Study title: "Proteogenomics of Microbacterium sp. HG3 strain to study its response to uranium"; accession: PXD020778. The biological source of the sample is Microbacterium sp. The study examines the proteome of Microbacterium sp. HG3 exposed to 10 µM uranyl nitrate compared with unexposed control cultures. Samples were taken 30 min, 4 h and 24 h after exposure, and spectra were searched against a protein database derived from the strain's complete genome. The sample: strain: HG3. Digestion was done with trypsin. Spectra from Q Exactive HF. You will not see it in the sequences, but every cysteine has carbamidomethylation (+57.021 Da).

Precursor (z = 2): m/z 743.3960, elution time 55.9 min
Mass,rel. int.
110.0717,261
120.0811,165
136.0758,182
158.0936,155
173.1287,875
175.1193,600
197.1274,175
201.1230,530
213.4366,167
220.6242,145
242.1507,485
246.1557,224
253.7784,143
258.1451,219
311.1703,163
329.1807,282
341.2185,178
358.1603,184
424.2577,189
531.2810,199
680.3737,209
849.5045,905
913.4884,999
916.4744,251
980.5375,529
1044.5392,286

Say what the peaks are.
175.1193 -> y1 +R, 246.1557 -> y2 +A, 913.4884 -> y8, 1044.5392 -> y9 +M, 201.1230 -> b2 +TV, 258.1451 -> b3 +G, 329.1807 -> b4 +A, 158.0936 -> y1-17, 980.5375 -> y9-64, 311.1703 -> b4-18, 424.2577 -> b5-18, 173.1287 -> a2, 197.1274 -> internal PV, 242.1507 -> internal GAI, 341.2185 -> internal VGAI

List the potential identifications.
TVGAIMPVNM(+15.99)PLAR
Confidence: highly likely
Alternative assignments: none found

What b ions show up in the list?
b2, b3 and b4.

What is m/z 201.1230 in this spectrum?
The signal at m/z 201.1230 corresponds to b2, namely the first 2 residues (TV), charge 1+.